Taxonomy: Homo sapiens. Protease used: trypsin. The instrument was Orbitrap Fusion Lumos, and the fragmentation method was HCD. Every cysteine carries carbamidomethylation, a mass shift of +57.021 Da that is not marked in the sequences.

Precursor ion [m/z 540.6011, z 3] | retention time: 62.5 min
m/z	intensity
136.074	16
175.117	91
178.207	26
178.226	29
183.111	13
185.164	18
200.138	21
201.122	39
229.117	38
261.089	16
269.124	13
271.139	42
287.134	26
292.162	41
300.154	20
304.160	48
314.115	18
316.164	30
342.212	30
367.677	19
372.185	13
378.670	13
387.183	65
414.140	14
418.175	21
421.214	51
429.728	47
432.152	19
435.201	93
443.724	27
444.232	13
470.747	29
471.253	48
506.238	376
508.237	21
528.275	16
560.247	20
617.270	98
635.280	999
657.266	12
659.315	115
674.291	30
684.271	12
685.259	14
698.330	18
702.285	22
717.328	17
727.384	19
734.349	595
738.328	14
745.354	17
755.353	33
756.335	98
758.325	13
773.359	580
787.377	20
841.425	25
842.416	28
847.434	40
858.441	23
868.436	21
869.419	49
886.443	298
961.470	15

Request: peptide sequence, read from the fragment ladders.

In neutral form, the 3+ precursor at m/z 540.6011 has a mass of 1618.781 Da.

Here is the y series, read from the C-terminus and starting from water plus a proton (19.018):
y1 175.117: +156.099 = R
y2 304.160: +129.043 = E
y3 435.201: +131.041 = M
y4 506.238: +71.037 = A
y5 635.280: +129.042 = E
y6 734.349: +99.069 = V
y7 847.434: +113.085 = L/I
y8 961.470: +114.036 = N
From: last y ion; to: whole peptide (MH+); difference: 658.32 = an open gap

b series | from N-terminus | start H+ (1.007):
b 342.212: +341.205 = an open gap
b 471.253: +129.041 = E
b 528.275: +57.022 = G
b 659.315: +131.040 = M
b 773.359: +114.044 = N
b 886.443: +113.084 = L/I

That gives [341.205 Da]EGMNLVEAMER; these steps do not settle the rest. Each L may be isoleucine.

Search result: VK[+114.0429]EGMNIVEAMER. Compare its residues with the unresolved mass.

341.205 = VK[+114.0429] (calculated 341.206)
Total: 1618.781 Da calculated, 1618.781 Da from the precursor.

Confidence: 99%
Fragment annotation: 175.117: y1, 201.122: VE-CO internal, 229.117: VE internal, 261.089: ME internal, 287.134: y2-NH3, 300.154: VEA internal, 304.160: y2, 342.212: b2, 367.677: y6^2, 372.185: K[+114.0429]E internal, 378.670: b6-NH3^2, 387.183: b6^2, 418.175: y3-NH3, 432.152: EGMN internal, 435.201: y3, 443.724: b7^2, 471.253: b3, 506.238: y4, 528.275: b4, 560.247: K[+114.0429]EGM internal, 617.270: y5-H2O, 635.280: y5, 659.315: b5, 717.328: y6-NH3, 734.349: y6, 755.353: b6-H2O, 756.335: b6-NH3, 773.359: b6, 847.434: y7, 858.441: a7, 868.436: b7-H2O, 869.419: b7-NH3, 886.443: b7, 961.470: y8